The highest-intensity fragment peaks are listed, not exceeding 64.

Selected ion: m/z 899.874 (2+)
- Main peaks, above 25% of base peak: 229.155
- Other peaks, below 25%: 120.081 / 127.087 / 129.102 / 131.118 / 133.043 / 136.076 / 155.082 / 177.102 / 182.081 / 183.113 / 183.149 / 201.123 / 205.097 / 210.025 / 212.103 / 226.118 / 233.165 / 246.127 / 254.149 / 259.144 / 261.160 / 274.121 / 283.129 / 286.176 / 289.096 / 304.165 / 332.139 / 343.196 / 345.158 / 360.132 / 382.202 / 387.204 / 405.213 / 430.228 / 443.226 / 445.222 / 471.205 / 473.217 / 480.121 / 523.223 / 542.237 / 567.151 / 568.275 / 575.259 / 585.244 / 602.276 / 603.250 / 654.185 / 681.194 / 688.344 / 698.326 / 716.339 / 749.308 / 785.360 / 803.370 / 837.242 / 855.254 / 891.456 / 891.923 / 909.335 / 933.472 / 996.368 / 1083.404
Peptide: IC(cam)AGASGVSSC(cam)M(ox)GDSGGPL (firm)
Elemental formula: C69H115N21O29S3 | Share of listed intensity explained: 55% | Cleavages seen: 12 of 18 | Precursor neutral mass: 1797.733 Da | Stretches of unproven order: I1-C2, G4-A5, S6-V8, G13-D14, P18-L19
Interpreted peaks: 127.087 is GP-CO internal | 133.043 is imm C(cam) | 155.082 is GP internal | 212.103 is GGP internal | 229.155 is y2 | 246.127 is a2 | 274.121 is b2 | 286.176 is y3 | 289.096 is C(cam)AG internal | 343.196 is y4 | 345.158 is b3 | 360.132 is C(cam)AGA internal | 430.228 is y5 | 445.222 is a5 | 473.217 is b5 | 480.121 is C(cam)M(ox)GD internal | 542.237 is b6-H2O | 602.276 is y7 | 688.344 is a8 | 698.326 is b8-H2O | 716.339 is b8 | 749.308 is y8 | 785.360 is b9-H2O | 803.370 is b9 | 909.335 is y9 | 996.368 is y10 | 1083.404 is y11

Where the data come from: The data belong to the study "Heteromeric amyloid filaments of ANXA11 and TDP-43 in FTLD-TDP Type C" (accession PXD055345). Sample organism: Homo sapiens. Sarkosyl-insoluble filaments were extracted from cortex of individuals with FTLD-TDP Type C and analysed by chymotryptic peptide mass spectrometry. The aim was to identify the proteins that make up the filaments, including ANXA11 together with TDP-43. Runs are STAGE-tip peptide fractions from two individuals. Recorded for this sample: material: prefrontal cortex, sarkosyl-insoluble filament extract; clinical group: FTLD-TDP type C; extract: sarkosyl-insoluble, chymotrypsin digest; fraction: 2. enzyme=chymotrypsin. Spectra from Q Exactive Plus, fragmentation method HCD.